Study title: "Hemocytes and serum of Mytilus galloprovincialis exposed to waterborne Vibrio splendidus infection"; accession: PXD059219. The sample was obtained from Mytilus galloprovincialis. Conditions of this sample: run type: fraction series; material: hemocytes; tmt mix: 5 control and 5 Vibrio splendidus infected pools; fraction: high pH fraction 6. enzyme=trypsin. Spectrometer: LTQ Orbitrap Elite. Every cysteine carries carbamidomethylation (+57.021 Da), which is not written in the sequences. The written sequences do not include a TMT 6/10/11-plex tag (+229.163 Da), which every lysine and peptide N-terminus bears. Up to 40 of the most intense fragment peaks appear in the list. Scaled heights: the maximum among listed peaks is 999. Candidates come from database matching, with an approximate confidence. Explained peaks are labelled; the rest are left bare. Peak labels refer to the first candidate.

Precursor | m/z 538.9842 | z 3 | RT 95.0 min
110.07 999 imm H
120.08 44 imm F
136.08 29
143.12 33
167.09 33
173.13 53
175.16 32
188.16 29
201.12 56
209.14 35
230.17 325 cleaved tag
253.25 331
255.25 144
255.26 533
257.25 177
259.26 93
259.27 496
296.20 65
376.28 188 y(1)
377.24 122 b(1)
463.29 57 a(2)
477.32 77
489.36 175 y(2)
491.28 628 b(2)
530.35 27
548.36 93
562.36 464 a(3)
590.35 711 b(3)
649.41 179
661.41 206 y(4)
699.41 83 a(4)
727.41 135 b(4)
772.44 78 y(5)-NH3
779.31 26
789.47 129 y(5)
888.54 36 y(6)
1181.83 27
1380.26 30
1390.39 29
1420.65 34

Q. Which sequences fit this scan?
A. FNVHVQGDLK (confidence 0.99)

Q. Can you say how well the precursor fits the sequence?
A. The theoretical m/z is 538.9838, which gives an error of +0.8 ppm.